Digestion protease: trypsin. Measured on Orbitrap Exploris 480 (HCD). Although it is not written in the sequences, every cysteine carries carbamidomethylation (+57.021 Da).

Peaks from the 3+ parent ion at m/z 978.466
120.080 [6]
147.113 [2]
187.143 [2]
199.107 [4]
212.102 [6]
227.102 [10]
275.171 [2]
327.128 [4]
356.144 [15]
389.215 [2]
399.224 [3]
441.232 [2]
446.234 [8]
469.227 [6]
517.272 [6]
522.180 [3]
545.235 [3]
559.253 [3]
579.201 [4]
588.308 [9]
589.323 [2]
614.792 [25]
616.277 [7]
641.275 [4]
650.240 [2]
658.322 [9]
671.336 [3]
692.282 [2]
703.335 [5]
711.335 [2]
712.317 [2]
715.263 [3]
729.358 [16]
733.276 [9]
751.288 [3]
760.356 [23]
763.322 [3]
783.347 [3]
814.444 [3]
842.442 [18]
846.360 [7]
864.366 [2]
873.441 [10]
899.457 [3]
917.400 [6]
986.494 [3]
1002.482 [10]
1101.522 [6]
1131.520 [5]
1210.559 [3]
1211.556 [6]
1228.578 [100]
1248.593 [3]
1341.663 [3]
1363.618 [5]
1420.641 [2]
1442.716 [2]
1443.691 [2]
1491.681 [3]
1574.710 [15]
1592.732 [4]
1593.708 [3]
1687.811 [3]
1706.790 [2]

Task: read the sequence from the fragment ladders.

A neutral mass of 2932.376 Da follows from the precursor at m/z 978.466 with charge 3+.

The y ions, taken from the C-terminus, build up from water plus a proton (19.018):
y1 147.113: +128.095 = K
y2 275.171: +128.058 = Q
y3 389.215: +114.044 = N
y4 446.234: +57.019 = G
y5 517.272: +71.038 = A
y6 588.308: +71.036 = A
y7 703.335: +115.027 = D
y8 760.356: +57.021 = G
y9 873.441: +113.085 = L/I
y10 1002.482: +129.041 = E
y11 1131.520: +129.038 = E
y12 1228.578: +97.058 = P
y13 1341.663: +113.085 = L/I
y14 1442.716: +101.053 = T
Gap between the last y ion and the whole peptide (MH+): 1490.67 = unidentified residues

The b-ion series, read from the N-terminus, with a start of 1.007 (one proton):
b(n) 399.224: +398.217 = unidentified residues
b(n) 559.253: +160.029 = C(+57.02)
b(n) 658.322: +99.069 = V
b(n) 729.358: +71.036 = A
b(n) 842.442: +113.084 = L/I
b(n) 899.457: +57.015 = G
b(n) 986.494: +87.037 = S
b(n) 1101.522: +115.028 = D
b(n) 1248.593: +147.071 = F
b(n) 1363.618: +115.025 = D
b(n) 1420.641: +57.023 = G
b(n) 1491.681: +71.040 = A
b(n) 1592.732: +101.051 = T

Partial sequence: (398.217 Da)CVALGSDFDGATLPEELGDAAGNQK. Mass does not tell L from I, so L stands for either.

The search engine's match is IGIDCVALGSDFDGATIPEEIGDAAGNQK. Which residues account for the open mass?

IGID accounts for the 398.217 gap (calc. 398.217).
The peptide's calculated mass is 2932.376 Da.

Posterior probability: 99%
Peaks accounted for: imm F 120.08, y1 147.11, internal PE-CO 199.11, internal PE 227.10, y2 275.17, internal PEE 356.14, y3 389.22, b4 399.22, internal TIPE 441.23, y4 446.23, internal IPEE 469.23, y5 517.27, b5 559.25, y6 588.31, y12++ 614.79, internal PEEIGD 641.28, b6 658.32, y13++ 671.34, y7 703.34, b7 729.36, y8 760.36, a8 814.44, b8 842.44, y9 873.44, b9 899.46, b10 986.49, y10 1002.48, b11 1101.52, y11 1131.52, y12-H2O 1210.56, y12-NH3 1211.56, y12 1228.58, b12 1248.59, y13 1341.66, b13 1363.62, b14 1420.64, y14 1442.72, b15 1491.68, b16-H2O 1574.71, b16 1592.73, b17-H2O 1687.81